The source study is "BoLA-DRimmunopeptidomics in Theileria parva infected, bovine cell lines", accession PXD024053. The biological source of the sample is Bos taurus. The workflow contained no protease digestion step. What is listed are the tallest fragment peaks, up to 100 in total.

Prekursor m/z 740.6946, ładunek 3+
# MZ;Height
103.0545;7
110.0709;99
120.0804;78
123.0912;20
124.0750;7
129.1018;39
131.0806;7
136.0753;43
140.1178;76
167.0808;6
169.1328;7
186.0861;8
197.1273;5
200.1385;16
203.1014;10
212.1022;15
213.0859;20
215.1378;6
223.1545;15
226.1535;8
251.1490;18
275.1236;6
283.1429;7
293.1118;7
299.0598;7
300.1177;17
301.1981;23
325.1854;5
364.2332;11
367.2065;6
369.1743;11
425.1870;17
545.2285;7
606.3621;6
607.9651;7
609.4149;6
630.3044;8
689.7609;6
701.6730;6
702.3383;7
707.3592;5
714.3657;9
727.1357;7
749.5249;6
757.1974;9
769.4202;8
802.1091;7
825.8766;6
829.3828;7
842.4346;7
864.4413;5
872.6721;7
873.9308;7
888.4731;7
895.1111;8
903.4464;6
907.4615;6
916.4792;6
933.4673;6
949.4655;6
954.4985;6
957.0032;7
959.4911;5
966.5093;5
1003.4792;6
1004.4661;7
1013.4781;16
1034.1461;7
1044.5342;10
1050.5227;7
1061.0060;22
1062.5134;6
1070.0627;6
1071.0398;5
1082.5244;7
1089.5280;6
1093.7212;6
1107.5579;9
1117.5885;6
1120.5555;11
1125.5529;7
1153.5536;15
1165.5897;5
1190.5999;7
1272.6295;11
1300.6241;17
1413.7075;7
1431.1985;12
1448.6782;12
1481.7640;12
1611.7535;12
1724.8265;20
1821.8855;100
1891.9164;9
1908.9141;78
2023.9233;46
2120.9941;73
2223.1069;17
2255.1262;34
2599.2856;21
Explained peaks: [(1448.6782, "y12"), (1611.7535, "y13 +Y"), (1724.8265, "y14 +L"), (1821.8855, "y15 +P"), (1908.9141, "y16 +S"), (2023.9233, "y17 +D"), (2120.9941, "y18 +P"), (1061.0060, "y18 2+"), (197.1273, "b2 +VP"), (1003.4792, "y17-H2O 2+"), (169.1328, "a2"), (213.0859, "int(PD)"), (300.1177, "int(PDS)"), (110.0709, "imm(H)"), (120.0804, "imm(F)"), (136.0753, "imm(Y)")]
Match: VPDSPLYNFIRDGELQYHG (highly likely)
Chemical formula: C101H146N26O31 | Mass error: -1.2 ppm | Backbone bonds with an ion: 7 of 18 | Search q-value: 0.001 | From protein: Protein angel homolog 1 (ANGEL1, E1B8C9) | Species: Bos taurus | Order not fixed by the main ion series: N8-G19